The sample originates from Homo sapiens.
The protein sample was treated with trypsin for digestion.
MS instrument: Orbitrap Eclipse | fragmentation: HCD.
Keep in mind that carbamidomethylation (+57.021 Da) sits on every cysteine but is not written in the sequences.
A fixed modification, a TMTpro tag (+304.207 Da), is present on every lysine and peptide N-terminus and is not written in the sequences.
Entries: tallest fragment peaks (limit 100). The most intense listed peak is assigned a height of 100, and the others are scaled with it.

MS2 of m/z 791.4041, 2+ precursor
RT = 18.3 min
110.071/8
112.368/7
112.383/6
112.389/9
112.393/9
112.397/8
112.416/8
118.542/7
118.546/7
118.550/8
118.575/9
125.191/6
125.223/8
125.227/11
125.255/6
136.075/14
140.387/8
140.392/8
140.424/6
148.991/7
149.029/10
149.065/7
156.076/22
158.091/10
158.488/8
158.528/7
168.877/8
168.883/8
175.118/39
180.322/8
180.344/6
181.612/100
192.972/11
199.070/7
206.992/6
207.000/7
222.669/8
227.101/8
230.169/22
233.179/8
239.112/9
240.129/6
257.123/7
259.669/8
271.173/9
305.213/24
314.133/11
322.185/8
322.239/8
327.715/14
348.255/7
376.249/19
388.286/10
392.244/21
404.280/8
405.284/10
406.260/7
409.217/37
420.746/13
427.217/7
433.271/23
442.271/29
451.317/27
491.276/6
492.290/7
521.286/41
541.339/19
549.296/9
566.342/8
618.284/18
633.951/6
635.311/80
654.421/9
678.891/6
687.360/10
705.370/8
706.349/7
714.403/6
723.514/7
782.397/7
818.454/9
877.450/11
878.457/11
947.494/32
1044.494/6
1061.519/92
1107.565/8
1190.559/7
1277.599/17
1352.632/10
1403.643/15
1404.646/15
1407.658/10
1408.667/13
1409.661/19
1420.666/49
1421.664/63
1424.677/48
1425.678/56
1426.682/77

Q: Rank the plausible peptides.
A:
1. SEPSLEPESFR - confident

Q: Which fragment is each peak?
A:
  175.118 y1
  322.185 y2
  409.217 y3
  635.311 y5
  1061.519 y9
  1190.559 y10
  392.244 b1
  521.286 b2
  705.370 b4
  818.454 b5
  947.494 b6
  158.091 y1-NH3
  618.284 y5-NH3
  1044.494 y9-NH3
  687.360 b4-H2O
  782.397 parent-H2O++
  314.133 internal EPS
  427.217 internal EPSL
  305.213 tag ion

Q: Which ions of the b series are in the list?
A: b1, b2, b4, b5 and b6.

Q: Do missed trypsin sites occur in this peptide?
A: Count: 0.

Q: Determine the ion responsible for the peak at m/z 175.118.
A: m/z: 175.118 | Ion: y1 | Description: the last residue (R), charge 1+

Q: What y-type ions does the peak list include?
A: y1, y2, y3, y5, y9 and y10.